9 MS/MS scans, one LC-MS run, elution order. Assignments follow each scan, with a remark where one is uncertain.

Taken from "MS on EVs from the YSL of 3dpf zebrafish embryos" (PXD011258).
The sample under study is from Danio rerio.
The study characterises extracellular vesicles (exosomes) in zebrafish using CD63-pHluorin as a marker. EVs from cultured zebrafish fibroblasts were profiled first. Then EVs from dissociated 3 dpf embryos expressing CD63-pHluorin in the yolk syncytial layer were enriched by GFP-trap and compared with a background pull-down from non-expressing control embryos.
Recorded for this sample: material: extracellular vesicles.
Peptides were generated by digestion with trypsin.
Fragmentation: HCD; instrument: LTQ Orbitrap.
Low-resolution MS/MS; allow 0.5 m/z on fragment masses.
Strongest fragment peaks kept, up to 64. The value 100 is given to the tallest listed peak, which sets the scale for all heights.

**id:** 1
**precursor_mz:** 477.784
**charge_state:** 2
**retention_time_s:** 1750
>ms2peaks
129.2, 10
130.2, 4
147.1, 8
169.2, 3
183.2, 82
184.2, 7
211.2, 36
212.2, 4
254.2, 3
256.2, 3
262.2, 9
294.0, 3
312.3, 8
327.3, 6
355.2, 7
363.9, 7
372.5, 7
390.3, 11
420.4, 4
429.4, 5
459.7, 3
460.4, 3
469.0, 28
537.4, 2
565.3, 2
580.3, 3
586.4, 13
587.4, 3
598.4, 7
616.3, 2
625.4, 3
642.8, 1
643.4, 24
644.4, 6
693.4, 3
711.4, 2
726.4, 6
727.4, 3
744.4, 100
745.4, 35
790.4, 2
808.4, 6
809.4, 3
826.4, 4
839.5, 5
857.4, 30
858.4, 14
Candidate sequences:
#1 PLTGPVKDK [99%]
Fragment annotation:
147.1,y1
262.2,y2
390.3,y3
586.4,y5
643.4,y6
744.4,y7
857.4,y8
429.4,y8²⁺
211.2,b2
312.3,b3
565.3,b6
693.4,b7
808.4,b8
129.2,y1-H2O
625.4,y6-H2O
726.4,y7-H2O
839.5,y8-H2O
790.4,b8-H2O
183.2,a2
537.4,a6
469.0,p-H2O²⁺
587.4,y5 13C
644.4,y6 13C
745.4,y7 13C
809.4,b8 13C
858.4,y8 13C

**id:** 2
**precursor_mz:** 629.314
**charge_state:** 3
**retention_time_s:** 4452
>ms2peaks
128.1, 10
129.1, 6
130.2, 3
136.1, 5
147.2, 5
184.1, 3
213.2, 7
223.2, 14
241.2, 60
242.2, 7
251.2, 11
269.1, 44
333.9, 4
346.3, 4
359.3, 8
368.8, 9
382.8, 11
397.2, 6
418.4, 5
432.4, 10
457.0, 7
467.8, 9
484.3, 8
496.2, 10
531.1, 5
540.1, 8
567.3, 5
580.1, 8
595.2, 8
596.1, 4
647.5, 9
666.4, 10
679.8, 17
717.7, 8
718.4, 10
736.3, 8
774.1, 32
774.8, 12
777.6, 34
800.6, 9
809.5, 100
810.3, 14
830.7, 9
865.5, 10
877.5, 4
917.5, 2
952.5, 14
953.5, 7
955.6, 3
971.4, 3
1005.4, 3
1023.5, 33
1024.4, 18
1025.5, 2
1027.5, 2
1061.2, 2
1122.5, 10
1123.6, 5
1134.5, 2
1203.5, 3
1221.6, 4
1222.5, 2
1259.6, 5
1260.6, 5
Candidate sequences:
#1 (+26.02)-IEPNM(+15.99)HVASFAYSHIK [60%]
#2 (+26.02)-IEP(+15.99)NMHVASFAYSHIK [20%]
These differ only in where the modification sits.
Fragment annotation (first sequence):
147.2,y1
397.2,y3
484.3,y4
647.5,y5
718.4,y6
865.5,y7
952.5,y8
1023.5,y9
1122.5,y10
1259.6,y11
809.5,y14²⁺
540.1,y14³⁺
269.1,b2
382.8,b6²⁺
432.4,b7²⁺
800.6,y14-H2O²⁺
251.2,b2-H2O
917.5,b8-NH3
1221.6,b11-H2O
241.2,a2
467.8,b8²⁺ or y8-H2O²⁺
736.3,b13-H2O²⁺ or a6
136.1,immonium Y
953.5,y8 13C
1024.4,y9 13C
1123.6,y10 13C
1260.6,y11 13C

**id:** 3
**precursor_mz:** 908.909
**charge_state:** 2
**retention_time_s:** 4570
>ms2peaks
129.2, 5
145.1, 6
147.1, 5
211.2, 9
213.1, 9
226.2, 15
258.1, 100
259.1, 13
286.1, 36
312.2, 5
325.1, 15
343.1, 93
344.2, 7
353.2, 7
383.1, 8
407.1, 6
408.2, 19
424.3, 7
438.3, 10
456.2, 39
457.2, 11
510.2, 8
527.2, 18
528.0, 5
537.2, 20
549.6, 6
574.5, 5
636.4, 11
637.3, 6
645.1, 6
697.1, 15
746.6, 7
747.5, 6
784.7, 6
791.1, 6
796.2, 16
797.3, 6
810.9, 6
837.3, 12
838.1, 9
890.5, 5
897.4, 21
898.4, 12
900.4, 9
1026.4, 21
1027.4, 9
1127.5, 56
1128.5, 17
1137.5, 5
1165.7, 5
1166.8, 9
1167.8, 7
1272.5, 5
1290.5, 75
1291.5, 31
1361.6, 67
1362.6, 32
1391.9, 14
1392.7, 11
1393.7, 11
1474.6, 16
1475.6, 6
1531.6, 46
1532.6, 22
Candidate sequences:
#1 D(+57.02)IGLAYTETC(+57.02)VEC(+57.02)TK [45%]
#2 (+57.02)-DIGLAYTETC(+57.02)VEC(+57.02)TK [20%]
These differ only in where the modification sits.
Fragment annotation (first sequence):
147.1,y1
408.2,y3
537.2,y4
636.4,y5
796.2,y6
897.4,y7
1026.4,y8
1127.5,y9
1290.5,y10
1361.6,y11
1474.6,y12
1531.6,y13
286.1,b2
343.1,b3
456.2,b4
527.2,b5
129.2,y1-H2O
1272.5,y10-H2O
325.1,b3-H2O
438.3,b4-H2O
510.2,b5-NH3
145.1,a1
258.1,a2
457.2,b4 13C
528.0,b5 13C
797.3,y6 13C
898.4,y7 13C
1027.4,y8 13C
1128.5,y9 13C
1291.5,y10 13C
1362.6,y11 13C
1475.6,y12 13C
1532.6,y13 13C

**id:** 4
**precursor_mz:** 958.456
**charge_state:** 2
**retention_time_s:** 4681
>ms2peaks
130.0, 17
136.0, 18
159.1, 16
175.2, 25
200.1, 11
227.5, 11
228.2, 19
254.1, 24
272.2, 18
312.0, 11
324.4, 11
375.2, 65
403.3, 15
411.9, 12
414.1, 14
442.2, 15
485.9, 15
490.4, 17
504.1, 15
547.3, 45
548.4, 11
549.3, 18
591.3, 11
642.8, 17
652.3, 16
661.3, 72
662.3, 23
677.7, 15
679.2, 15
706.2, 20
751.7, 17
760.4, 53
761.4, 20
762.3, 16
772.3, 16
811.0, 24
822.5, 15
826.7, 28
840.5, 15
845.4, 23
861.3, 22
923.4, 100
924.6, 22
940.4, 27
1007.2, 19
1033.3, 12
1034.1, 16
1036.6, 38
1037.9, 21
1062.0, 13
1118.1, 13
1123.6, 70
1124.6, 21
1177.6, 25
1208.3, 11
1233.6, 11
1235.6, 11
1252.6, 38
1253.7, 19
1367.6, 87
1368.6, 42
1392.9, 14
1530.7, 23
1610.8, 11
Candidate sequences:
#1 GTLNYDESLYVNGN(+0.98)SLR [98%]
Fragment annotation:
175.2,y1
375.2,y3
490.4,y4
547.3,y5
661.3,y6
760.4,y7
923.4,y8
1036.6,y9
1123.6,y10
1252.6,y11
1367.6,y12
1530.7,y13
159.1,b2
272.2,b3
549.3,b5
1235.6,y11-NH3
254.1,b3-H2O
136.0,immonium Y
548.4,y5 13C
662.3,y6 13C
761.4,y7 13C
924.6,y8 13C
1124.6,y10 13C
1253.7,y11 13C
1368.6,y12 13C

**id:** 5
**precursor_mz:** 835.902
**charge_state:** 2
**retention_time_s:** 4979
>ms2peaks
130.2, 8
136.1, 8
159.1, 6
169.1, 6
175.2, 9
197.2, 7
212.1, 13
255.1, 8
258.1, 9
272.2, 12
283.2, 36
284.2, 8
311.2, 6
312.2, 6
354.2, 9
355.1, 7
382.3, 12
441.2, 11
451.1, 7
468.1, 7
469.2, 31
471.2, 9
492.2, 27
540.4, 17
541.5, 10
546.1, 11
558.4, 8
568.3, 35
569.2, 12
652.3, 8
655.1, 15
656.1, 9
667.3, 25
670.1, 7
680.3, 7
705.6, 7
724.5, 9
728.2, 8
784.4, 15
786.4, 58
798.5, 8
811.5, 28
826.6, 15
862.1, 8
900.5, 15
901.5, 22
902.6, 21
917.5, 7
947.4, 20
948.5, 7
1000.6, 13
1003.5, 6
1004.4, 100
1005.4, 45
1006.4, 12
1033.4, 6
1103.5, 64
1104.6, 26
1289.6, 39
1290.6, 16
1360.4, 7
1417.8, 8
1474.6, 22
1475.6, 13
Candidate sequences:
#1 VPGGAWVGYQ(+0.98)YPGYR [98%]
Fragment annotation:
175.2,y1
492.2,y4
784.4,y6
947.4,y7
1004.4,y8
1103.5,y9
1289.6,y10
1417.8,y12
1474.6,y13
786.4,y14²⁺
197.2,b2
311.2,b4
382.3,b5
568.3,b6
667.3,b7
169.1,a2
283.2,a4
354.2,a5
136.1,immonium Y
159.1,immonium W
569.2,b6 13C
948.5,y7 13C
1005.4,y8 13C
1104.6,y9 13C
1290.6,y10 13C
1475.6,y13 13C

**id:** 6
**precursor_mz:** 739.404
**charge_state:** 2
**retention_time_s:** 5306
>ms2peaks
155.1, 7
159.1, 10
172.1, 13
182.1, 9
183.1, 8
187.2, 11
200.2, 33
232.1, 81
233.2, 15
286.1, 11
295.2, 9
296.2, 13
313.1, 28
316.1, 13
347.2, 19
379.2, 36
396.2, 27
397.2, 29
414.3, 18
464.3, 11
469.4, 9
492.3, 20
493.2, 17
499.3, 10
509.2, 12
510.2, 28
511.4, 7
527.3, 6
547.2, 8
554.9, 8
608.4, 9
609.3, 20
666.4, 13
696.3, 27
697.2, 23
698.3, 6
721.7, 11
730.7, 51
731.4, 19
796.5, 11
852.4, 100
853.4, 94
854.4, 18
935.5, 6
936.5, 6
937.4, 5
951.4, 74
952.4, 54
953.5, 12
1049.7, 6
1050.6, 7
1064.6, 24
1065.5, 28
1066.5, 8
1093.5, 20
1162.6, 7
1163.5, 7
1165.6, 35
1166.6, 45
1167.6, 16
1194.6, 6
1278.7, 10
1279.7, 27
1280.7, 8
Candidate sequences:
#1 QALTLVGVSVYN(+0.98)GR [98%]
Fragment annotation:
232.1,y2
347.2,y3
510.2,y4
696.3,y6
852.4,y8
951.4,y9
1064.6,y10
1165.6,y11
1278.7,y12
200.2,b2
313.1,b3
414.3,b4
527.3,b5
182.1,b2-H2O
295.2,b3-H2O
296.2,b3-NH3
396.2,b4-H2O
397.2,b4-NH3
509.2,b5-H2O
608.4,b6-H2O
666.4,b7-NH3
172.1,a2
499.3,a5
609.3,y5 or b6-NH3
730.7,p-H2O²⁺
952.4,y9 13C

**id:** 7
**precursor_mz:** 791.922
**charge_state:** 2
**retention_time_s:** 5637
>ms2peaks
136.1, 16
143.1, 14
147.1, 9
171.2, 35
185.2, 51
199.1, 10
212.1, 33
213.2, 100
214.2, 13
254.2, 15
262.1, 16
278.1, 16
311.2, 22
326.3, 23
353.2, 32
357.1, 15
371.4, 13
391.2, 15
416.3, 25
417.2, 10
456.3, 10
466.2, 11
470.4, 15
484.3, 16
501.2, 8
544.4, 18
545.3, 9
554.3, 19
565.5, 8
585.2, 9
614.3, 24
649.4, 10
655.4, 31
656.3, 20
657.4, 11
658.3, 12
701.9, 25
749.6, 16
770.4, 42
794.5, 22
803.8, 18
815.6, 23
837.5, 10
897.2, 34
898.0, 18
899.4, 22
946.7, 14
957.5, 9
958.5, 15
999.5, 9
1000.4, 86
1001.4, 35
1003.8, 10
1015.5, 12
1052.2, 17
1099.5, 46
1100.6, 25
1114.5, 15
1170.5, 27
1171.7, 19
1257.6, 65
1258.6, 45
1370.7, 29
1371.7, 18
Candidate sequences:
#1 VLLSAVTEN(+0.98)TYLMK [95%]
Fragment annotation:
147.1,y1
278.1,y2
391.2,y3
554.3,y4
655.4,y5
770.4,y6
899.4,y7
1000.4,y8
1099.5,y9
1170.5,y10
1257.6,y11
1370.7,y12
213.2,b2
326.3,b3
484.3,b5
466.2,b5-H2O
565.5,b6-H2O
185.2,a2
456.3,a5
136.1,immonium Y
1001.4,y8 13C
1100.6,y9 13C
1171.7,y10 13C
1258.6,y11 13C
1371.7,y12 13C

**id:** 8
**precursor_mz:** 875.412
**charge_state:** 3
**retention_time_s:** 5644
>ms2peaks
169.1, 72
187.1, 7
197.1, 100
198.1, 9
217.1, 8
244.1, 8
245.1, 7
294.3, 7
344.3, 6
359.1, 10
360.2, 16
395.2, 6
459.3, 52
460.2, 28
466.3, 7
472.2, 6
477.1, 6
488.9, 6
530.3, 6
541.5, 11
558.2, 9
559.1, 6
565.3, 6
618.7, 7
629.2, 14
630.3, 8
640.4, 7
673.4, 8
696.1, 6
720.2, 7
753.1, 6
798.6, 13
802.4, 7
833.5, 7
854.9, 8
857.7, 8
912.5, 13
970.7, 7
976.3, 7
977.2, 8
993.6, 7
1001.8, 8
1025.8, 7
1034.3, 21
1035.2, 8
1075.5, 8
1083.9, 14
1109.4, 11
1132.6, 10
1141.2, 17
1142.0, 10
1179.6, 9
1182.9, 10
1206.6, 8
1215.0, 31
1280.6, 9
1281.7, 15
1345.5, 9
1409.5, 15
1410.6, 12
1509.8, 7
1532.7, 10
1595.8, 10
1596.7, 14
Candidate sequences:
#1 (+26.02)-VAFDVDENLSVETANEHVYATM(+15.99)K [85%]
Fragment annotation:
294.3,y2
395.2,y3
466.3,y4
629.2,y5
1179.6,y10
1280.6,y11
1409.5,y12
1595.8,y14
798.6,y14²⁺
854.9,y15²⁺
1034.3,y18²⁺
1083.9,y19²⁺
1141.2,y20²⁺
1215.0,y21²⁺
197.1,b2
344.3,b3
459.3,b4
558.2,b5
673.4,b6
802.4,b7
169.1,a2
530.3,a5
1410.6,y12 13C

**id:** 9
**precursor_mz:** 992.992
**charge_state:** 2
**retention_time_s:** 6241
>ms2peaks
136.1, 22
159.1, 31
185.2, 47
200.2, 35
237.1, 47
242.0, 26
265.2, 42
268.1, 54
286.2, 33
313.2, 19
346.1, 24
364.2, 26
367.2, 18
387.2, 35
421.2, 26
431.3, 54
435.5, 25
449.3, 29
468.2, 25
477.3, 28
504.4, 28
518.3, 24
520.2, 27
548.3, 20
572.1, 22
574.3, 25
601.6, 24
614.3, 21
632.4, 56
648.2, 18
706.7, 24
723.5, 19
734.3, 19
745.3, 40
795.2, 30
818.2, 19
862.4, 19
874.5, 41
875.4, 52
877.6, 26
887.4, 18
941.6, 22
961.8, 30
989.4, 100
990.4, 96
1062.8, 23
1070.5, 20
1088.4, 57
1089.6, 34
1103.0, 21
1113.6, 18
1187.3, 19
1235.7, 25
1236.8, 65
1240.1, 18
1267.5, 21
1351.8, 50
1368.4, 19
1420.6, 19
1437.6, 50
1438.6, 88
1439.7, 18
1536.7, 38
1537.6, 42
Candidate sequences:
#1 LATYVSDFVN(+0.98)ELNLEEK [98%]
Fragment annotation:
518.3,y4
632.4,y5
745.3,y6
874.5,y7
989.4,y8
1088.4,y9
1235.7,y10
1437.6,y12
1536.7,y13
185.2,b2
286.2,b3
449.3,b4
548.3,b5
387.2,y3-H2O
614.3,y5-H2O
1070.5,y9-H2O
1420.6,y12-NH3
268.1,b3-H2O
421.2,a4
136.1,immonium Y
1089.6,y9 13C
1537.6,y13 13C